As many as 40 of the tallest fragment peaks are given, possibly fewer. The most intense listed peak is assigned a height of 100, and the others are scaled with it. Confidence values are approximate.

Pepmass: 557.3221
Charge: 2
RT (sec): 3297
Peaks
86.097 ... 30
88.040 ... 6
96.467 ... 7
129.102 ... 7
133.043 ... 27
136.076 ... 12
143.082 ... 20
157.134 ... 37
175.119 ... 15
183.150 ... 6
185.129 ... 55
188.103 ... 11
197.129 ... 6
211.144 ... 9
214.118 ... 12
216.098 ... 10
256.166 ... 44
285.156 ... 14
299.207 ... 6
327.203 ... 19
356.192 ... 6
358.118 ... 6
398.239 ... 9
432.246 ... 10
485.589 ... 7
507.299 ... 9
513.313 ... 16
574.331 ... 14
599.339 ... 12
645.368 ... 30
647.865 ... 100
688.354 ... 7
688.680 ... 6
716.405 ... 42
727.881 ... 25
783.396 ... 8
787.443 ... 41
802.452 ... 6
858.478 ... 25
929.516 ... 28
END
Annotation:
y(1)	175.119
y(5)	574.331
y(6)	645.368
y(7)	716.405
y(8)	787.443
y(9)	858.478
y(10)	929.516
b(2)	185.129
b(3)	256.166
b(4)	327.203
b(5)	398.239
a(2)	157.134
a(4)	299.207
internal AA	143.082
internal TN-CO	188.103
internal AAA	214.118
internal TN	216.098
internal AAAA	285.156
imm. L/I	86.097
Candidates, best first:
1) ALAAAAATNALR, 99%
Precursor mass error: -0.5 ppm | Explained intensity: 61% | Bond coverage: 7 of 11 | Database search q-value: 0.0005 | Protein's organism: Pristionchus pacificus | Observed mass: 1112.630 Da | Stretches of unproven order: A1-L2, T8-L11

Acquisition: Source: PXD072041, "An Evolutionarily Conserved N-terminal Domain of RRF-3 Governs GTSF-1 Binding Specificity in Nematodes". The study's record names Caenorhabditis briggsae and Pristionchus pacificus. Sample conditions: material: whole animals (gravid adults); genotype: wild type; treatment: IgG control (rabbit IgG); time: adult; extract: immunoprecipitation. Peptides were generated by digestion with trypsin. Setup: Q Exactive Plus, HCD.